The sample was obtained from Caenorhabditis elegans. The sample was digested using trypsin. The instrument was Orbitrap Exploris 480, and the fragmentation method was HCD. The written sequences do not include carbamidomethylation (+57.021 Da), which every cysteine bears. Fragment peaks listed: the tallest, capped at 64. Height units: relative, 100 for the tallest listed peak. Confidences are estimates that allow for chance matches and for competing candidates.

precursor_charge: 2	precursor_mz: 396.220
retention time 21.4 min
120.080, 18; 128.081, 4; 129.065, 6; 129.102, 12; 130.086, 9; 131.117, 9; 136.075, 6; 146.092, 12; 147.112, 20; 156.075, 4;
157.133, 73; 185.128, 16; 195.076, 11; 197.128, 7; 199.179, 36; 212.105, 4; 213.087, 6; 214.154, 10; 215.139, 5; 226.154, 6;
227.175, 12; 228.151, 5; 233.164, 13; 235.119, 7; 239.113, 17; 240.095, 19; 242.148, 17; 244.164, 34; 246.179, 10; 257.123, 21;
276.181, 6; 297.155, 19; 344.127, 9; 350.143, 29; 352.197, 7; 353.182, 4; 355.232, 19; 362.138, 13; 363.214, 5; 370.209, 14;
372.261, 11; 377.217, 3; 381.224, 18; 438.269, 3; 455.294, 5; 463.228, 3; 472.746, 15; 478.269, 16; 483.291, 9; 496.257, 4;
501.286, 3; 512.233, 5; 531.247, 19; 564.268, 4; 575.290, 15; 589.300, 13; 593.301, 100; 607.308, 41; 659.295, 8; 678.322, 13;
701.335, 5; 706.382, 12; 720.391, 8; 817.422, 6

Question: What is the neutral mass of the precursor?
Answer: The value is 790.425 Da, the product of (m/z − 1.00728) and 2.

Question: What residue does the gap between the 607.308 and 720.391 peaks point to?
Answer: Gap: 113.083 | Match: leucine or isoleucine (L/I) | Residue mass: 113.084

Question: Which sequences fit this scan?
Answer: ALETMVK
Conf.: almost certain

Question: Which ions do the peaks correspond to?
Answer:
y1-H2O+ 129.102
y1-NH3+ 130.086
y1+ 147.112
a2+ 157.133
b2+ 185.128
y2+ 246.179
ETM-H2O internal 344.127
ETM internal 362.138
y3+ 377.217
y4+ 478.269
y5-H2O+ 589.300
y5+ 607.308
y6+ 720.391

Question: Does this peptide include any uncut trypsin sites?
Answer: None were missed.

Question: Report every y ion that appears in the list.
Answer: y1, y2, y3, y4, y5 and y6.

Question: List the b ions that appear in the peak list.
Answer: b2.